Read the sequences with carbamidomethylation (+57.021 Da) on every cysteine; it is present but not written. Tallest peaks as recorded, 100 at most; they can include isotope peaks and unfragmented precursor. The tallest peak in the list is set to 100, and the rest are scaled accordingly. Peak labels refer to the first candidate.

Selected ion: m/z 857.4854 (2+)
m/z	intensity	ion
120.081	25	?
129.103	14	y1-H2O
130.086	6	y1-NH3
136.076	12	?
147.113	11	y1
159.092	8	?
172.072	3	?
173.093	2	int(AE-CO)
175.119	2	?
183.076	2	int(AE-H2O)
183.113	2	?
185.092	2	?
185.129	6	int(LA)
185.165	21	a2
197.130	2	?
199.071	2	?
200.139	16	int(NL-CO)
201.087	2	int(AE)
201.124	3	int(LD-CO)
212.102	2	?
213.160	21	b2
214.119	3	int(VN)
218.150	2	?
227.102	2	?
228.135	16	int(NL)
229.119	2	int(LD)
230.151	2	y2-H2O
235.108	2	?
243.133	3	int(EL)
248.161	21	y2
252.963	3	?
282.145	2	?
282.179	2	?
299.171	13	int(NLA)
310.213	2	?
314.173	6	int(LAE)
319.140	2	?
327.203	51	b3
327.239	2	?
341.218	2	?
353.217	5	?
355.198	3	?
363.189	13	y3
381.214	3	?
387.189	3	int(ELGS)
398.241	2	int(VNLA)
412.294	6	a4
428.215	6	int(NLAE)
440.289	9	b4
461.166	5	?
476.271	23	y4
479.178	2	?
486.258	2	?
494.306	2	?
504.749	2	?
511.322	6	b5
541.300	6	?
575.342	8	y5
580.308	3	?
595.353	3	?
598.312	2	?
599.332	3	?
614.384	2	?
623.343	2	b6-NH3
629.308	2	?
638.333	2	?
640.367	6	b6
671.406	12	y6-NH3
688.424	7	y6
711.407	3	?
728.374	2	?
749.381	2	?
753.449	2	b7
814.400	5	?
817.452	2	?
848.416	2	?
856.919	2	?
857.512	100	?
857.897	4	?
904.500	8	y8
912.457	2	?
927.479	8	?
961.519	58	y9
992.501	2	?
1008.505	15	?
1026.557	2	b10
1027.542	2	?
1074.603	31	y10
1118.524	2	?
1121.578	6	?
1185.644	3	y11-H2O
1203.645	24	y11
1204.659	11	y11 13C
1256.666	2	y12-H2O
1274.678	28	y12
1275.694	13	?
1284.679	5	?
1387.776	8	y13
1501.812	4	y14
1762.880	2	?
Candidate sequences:
1. LVNLAELGSELVLDTK (prob. 99%)
Formula: C76H132N18O26
Theoretical neutral mass: 1712.9560 Da
Bonds covered: 13 of 15
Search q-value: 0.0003
Neutral mass: 1712.956 Da
Residues the ladder does not order: L1-V2, S9-E10

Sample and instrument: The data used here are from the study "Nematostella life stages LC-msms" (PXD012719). The sample originates from Nematostella vectensis. The digestion used trypsin. Data acquired on Q Exactive. Processing: isotope clusters collapsed and converted to charge 1; other peaks left as measured.